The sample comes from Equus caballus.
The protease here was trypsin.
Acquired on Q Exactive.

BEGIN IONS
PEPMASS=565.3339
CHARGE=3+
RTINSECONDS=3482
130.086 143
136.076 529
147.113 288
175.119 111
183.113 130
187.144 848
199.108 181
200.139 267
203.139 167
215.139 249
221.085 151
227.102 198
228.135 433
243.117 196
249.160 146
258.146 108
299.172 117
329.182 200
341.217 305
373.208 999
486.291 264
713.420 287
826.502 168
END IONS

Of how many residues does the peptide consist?
The peptide is 15 residues long.

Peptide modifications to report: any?
Modifications to report: none.

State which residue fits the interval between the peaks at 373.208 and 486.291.
The gap comes to 113.083. The residue that fits is leucine or isoleucine (L/I), residue mass 113.084.

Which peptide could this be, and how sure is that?
TLNLAQNLLVQLPEK
P(correct): 0.99

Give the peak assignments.
130.086  y1-NH3
147.113  y1
187.144  a2
199.108  int(PE-CO)
200.139  int(LN-CO)
215.139  b2
227.102  int(PE)
228.135  int(LN)
258.146  y2-H2O
299.172  int(NLA)
329.182  b3
341.217  int(LNL)
373.208  y3
486.291  y4
713.420  y6
826.502  y7

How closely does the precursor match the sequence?
We calculate m/z 565.3331, so the error is +1.4 ppm.